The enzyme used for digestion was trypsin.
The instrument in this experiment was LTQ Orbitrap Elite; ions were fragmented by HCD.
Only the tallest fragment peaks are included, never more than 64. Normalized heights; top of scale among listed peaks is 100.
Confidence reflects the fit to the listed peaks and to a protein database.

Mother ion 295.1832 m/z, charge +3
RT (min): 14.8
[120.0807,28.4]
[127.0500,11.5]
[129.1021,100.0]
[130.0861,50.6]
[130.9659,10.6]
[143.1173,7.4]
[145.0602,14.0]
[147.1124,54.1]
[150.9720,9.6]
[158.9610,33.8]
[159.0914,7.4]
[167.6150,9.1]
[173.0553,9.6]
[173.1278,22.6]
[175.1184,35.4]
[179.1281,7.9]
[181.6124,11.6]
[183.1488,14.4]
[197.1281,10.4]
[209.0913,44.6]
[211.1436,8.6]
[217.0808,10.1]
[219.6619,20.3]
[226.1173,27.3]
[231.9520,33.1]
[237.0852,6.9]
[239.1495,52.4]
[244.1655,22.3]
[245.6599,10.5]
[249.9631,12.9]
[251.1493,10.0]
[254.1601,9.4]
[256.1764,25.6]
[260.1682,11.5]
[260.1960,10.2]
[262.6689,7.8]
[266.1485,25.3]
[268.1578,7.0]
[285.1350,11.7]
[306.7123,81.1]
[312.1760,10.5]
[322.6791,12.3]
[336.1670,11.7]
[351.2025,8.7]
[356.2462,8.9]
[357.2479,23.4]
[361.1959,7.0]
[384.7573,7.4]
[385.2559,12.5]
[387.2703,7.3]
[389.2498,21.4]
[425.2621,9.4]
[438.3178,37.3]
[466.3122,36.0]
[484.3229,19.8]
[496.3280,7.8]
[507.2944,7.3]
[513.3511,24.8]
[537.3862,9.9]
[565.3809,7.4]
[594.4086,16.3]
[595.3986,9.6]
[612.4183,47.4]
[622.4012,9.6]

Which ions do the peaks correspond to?
147.1124 (y1); 260.1960 (y2); 357.2479 (y3); 179.1281 (y3(2+)); 513.3511 (y4); 612.4183 (y5); 306.7123 (y5(2+)); 356.2462 (y6(2+)); 384.7573 (y7(2+)); 173.0553 (b2); 129.1021 (y1-H2O); 130.0861 (y1-NH3); 496.3280 (y4-NH3); 145.0602 (a2); 466.3122 (int(VRPL))

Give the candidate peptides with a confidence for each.
DGVVRPLK (confidence 0.99)